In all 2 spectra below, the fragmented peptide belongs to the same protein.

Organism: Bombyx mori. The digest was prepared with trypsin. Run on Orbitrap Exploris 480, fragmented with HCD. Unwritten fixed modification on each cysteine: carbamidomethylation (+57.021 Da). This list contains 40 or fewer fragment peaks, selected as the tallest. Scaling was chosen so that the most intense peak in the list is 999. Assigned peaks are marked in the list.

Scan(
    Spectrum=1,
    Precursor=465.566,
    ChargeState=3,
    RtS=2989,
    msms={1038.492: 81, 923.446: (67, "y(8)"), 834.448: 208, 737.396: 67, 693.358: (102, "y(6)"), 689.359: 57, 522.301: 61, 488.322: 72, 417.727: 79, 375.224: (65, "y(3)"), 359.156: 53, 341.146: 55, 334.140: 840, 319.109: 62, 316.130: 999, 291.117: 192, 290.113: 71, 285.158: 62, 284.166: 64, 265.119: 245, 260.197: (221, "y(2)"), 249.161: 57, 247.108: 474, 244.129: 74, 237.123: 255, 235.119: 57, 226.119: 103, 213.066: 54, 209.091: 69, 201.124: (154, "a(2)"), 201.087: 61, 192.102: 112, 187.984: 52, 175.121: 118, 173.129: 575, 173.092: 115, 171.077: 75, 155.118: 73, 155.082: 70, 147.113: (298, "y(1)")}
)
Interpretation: IDKDTEGNFDLK
Assignment confidence: confident, 99%

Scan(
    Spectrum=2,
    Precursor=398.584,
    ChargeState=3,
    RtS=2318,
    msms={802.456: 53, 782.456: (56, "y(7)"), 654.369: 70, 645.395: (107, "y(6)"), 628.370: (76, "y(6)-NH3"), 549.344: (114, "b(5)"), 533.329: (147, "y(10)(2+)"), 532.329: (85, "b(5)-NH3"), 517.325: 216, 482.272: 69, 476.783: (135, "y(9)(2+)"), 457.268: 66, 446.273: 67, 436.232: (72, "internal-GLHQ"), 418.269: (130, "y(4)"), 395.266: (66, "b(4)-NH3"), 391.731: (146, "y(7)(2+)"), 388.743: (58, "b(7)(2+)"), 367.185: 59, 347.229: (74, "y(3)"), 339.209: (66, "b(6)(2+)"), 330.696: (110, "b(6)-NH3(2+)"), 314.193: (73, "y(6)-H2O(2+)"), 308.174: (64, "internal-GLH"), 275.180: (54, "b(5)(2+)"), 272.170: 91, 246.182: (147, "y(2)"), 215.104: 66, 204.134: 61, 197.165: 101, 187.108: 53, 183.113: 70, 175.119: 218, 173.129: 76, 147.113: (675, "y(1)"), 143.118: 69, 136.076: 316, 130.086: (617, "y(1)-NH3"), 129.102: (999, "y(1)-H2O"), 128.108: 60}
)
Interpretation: KLGLHQVATVK
Assignment confidence: confident, 99%

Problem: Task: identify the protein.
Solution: Uncharacterized protein (A0A8R2LV52).

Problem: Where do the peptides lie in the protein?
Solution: KLGLHQVATVK (113-123), IDKDTEGNFDLK (620-631).

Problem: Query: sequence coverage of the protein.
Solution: The peptides include 23 of the 855 residues of the protein (3%).